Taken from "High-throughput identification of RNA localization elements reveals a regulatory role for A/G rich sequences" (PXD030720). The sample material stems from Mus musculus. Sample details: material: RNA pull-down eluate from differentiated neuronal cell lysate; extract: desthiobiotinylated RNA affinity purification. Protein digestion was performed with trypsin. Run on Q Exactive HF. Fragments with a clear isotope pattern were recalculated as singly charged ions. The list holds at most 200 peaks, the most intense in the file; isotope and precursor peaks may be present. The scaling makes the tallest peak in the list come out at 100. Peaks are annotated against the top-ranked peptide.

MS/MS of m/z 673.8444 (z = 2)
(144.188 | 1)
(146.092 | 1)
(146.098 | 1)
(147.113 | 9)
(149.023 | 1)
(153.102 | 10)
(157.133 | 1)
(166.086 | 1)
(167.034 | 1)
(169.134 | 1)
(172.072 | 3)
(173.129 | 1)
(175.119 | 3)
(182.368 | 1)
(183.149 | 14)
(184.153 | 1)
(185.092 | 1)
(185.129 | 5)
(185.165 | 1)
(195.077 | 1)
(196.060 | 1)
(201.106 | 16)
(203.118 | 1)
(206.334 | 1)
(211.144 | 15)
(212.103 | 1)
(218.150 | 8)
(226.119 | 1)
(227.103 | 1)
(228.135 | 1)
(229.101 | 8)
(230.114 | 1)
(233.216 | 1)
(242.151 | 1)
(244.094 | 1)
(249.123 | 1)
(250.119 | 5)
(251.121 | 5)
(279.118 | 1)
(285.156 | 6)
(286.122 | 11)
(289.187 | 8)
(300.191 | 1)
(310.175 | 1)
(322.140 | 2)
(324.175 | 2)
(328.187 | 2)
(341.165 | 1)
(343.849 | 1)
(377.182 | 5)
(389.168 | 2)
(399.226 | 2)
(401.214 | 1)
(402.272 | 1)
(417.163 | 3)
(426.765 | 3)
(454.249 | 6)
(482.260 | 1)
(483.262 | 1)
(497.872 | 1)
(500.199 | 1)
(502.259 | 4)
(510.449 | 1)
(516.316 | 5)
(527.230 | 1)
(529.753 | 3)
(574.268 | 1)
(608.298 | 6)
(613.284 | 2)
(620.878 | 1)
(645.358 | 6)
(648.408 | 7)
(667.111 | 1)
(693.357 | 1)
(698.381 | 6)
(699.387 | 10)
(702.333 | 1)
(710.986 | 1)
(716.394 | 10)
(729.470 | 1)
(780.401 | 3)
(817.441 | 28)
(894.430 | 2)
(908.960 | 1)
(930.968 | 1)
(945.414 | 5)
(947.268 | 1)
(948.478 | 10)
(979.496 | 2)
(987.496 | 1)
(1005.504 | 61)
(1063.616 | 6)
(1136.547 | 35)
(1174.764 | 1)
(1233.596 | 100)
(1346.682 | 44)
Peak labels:
y1 +K	147.11
y2 +A	218.15
y3 +A	289.19
y4 +L	402.27
y5 +N	516.32
y6 +E	645.36
y7 +A	716.39
y8 +T	817.44
y9 +M	948.48
y10 +G	1005.50
y11 +M	1136.55
y12 +P	1233.60
b2 +LP	211.14
b7	702.33
b9 +EN	945.41
y7-18	698.38
y10-18	987.50
y12-18^2+	608.30
b3-18	324.18
b6-18	613.28
a2	183.15
parent	1346.68
int. LA-28	157.13
int. LA	185.13
int. PM-28	201.11
int. NL	228.14
int. PM	229.10
int. EN	244.09
int. PMG	286.12
int. PMGM	417.16
a2 M+1	184.15
Best hit: LPMGMTAENLAAK
Match probability: 0.99
Not ruled out: none
Molecular formula: C57H99N15O18S2 | Error: +0.6 ppm | Explained intensity: 76% | Cleavages seen: 12 of 12 | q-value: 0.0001 | Organism: Mus musculus